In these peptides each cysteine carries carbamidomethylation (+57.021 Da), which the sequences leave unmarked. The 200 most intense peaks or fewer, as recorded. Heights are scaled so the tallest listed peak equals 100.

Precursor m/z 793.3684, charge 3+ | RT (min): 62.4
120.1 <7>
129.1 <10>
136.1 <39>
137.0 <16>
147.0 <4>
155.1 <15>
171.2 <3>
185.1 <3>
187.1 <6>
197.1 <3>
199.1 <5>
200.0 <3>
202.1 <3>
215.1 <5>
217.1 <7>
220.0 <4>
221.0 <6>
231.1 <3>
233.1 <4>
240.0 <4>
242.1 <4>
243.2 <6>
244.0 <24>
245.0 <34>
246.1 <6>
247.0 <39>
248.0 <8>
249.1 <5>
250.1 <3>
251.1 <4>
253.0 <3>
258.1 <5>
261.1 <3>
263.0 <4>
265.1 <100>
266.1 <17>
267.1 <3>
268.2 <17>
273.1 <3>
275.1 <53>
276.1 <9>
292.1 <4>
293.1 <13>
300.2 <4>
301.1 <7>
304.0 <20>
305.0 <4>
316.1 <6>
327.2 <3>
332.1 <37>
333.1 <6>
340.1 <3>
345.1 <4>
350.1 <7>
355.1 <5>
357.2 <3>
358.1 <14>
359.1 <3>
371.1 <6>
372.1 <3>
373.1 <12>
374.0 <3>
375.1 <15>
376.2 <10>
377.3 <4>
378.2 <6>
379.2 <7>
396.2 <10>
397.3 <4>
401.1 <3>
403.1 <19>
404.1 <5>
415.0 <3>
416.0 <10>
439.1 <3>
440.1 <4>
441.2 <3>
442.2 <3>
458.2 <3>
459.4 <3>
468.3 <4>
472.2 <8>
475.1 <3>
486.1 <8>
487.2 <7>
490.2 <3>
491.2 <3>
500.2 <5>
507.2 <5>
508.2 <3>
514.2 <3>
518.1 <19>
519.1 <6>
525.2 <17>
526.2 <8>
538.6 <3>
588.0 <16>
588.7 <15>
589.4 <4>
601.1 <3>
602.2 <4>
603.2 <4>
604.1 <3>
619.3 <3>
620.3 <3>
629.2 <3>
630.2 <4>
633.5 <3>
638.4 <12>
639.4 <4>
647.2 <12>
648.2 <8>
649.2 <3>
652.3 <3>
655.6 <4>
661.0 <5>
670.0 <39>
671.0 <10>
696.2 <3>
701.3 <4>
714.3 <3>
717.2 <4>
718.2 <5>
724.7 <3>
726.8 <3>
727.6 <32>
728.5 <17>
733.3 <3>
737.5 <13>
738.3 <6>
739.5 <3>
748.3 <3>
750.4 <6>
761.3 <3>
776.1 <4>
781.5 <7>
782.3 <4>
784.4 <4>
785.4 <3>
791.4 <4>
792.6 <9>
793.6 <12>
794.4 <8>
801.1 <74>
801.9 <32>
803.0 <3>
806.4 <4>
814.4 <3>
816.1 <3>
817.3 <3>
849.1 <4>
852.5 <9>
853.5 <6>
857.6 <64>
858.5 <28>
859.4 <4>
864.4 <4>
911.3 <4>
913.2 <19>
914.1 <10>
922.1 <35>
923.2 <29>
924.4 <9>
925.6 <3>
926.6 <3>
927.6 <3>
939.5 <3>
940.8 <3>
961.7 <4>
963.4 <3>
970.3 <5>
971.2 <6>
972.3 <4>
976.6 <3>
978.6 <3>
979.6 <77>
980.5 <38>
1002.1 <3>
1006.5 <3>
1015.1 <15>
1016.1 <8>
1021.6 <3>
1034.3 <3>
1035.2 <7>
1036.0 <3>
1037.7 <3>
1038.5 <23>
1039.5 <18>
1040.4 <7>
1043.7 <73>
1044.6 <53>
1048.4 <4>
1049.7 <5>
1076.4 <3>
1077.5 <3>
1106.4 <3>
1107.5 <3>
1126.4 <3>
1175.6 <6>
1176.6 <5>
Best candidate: EYGADELFDYHDADVIEQIK[+8.0142]
Certainty: 0.99
Molecular formula: C100[13C]6H152N22[15N]2O38 | Precursor error: -0.3 ppm | Protein: Uncharacterized protein YNL134C (YNL134C, P53912) | Measured neutral mass: 2377.083 Da
Assigned peaks:
Imm-F 120.1
Imm-Y 136.1
y1 155.1
a2 265.1
y2 268.2
b2-H2O 275.1
b2 293.1
b3-H2O 332.1
b3 350.1
y3 396.2
b4-H2O 403.1
b4-H2O iso1 404.1
b5-H2O 518.1
b5-H2O iso1 519.1
y4 525.2
y4 iso1 526.2
y10++ 588.7
y5 638.4
y5 iso1 639.4
b6-H2O 647.2
y11++ 670.0
y12++ 727.6
y6 737.5
y6 iso1 738.3
y13++ 801.1
y7 852.5
y7 iso1 853.5
y14++ 857.6
y15-H2O++ 913.2
y15++ 922.1
y16++ 979.6
y17++ 1015.1
y9 1038.5
y9 iso1 1039.5
y18++ 1043.7

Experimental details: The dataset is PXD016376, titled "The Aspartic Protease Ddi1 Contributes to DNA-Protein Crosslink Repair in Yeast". Sampled organism(s): Saccharomyces cerevisiae. Sample conditions: material: chromatin fraction. Proteolytic enzyme: trypsin. The mass spectrometer used was Orbitrap Fusion, with HCD as the fragmentation method. Fragments were measured at unit resolution, so match them within 0.5 m/z.